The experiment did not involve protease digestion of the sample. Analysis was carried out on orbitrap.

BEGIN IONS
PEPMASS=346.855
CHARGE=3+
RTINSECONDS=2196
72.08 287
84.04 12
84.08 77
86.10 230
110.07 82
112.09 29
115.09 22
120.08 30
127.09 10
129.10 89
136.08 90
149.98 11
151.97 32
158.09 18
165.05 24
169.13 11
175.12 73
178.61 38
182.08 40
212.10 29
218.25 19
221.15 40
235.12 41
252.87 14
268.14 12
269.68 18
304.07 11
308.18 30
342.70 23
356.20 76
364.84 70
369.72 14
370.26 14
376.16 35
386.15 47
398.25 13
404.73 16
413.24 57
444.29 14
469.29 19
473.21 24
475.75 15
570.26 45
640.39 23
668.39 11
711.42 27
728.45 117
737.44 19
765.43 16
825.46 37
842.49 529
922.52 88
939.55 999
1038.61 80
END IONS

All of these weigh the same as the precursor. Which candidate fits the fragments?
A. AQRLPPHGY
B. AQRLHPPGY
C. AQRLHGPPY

Pick A, AQRLPPHGY.

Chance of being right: 99%
Assignments: 86.10 (imm(L/I)), 136.08 (imm(Y)), 110.07 (imm(H)), 356.20 (b3), 570.26 (y5), 182.08 (y1), 178.61 (b3^2+), 376.16 (y3), 112.09 (imm(R-NH3)), 473.21 (y4), 469.29 (b4), 475.75 (y8-NH3^2+), 84.04 (imm(Q-NH3))